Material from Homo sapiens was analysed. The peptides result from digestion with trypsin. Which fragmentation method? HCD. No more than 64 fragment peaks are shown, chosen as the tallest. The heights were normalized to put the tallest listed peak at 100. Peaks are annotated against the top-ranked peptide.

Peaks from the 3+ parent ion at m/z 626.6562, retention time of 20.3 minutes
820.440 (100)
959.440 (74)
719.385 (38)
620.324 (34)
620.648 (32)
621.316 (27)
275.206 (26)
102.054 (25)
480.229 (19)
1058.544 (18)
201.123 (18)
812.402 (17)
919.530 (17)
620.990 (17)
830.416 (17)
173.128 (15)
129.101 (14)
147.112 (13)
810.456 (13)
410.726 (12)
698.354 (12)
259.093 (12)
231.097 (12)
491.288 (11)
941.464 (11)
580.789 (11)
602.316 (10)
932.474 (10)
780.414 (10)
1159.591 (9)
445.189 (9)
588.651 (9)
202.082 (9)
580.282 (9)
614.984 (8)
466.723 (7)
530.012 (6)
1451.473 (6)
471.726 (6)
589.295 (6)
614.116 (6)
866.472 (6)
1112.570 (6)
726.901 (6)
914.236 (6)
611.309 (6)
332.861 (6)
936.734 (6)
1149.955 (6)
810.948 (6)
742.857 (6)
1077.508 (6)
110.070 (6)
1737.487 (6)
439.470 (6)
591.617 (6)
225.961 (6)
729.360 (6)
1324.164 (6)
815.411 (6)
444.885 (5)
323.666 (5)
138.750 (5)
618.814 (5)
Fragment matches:
ion	m/z
y1 +K	147.112
y2 +K	275.206
y4 +TD	491.288
y5 +E	620.324
y6 +V	719.385
y7 +T	820.440
y7^2	410.726
b2 +EE	259.093
b7	830.416
b8 +E	959.440
b8^2	480.229
b10^2 +VT	580.282
y1-H2O	129.101
y5-H2O	602.316
b5-H2O	611.309
b6-H2O	698.354
b7-H2O	812.402
b11-NH3^2	621.316
a1	102.054
a2	231.097
precursor-H2O^3	620.648
internal VT-CO	173.128
internal VT	201.123
internal SN	202.082
Best match: EEIRTSNEVTVETDKK (prob. 0.99)
PTMs: none; Calculated mass: 1876.9378 Da; Mass error: +4.8 ppm; Share of listed intensity explained: 64%; Neutral mass: 1876.947 Da